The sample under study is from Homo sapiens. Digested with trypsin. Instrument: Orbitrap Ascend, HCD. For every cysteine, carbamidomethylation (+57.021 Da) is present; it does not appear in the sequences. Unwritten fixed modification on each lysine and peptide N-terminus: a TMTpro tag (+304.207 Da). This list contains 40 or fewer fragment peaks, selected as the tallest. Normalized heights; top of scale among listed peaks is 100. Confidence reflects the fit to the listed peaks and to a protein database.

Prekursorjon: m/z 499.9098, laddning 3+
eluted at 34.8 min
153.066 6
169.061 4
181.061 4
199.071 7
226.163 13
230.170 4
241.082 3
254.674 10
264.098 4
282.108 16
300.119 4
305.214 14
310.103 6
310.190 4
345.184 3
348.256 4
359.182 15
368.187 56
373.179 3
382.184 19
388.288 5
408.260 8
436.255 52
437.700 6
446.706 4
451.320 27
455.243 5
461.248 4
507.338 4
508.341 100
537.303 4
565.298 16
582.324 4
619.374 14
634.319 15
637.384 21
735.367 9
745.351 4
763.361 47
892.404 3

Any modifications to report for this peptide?
Yes. Modification(s): phosphorylation on S3.

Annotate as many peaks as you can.
y1 +K 451.320
y1^2 226.163
y2 +G 508.341
y2^2 254.674
y3 +E 637.384
b1 +M 436.255
b2 +E 565.298
y3-H2O 619.374
y3-H2O^2 310.190
b3-H3PO4 634.319
b4-H3PO4 763.361
b5-H3PO4 892.404
a1 408.260
a2 537.303
tag ion 305.214

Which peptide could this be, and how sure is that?
MES[Phospho]EEGK (prob. 0.99)

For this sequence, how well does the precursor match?
The m/z should be 499.9099 in theory, so the error is -0.2 ppm.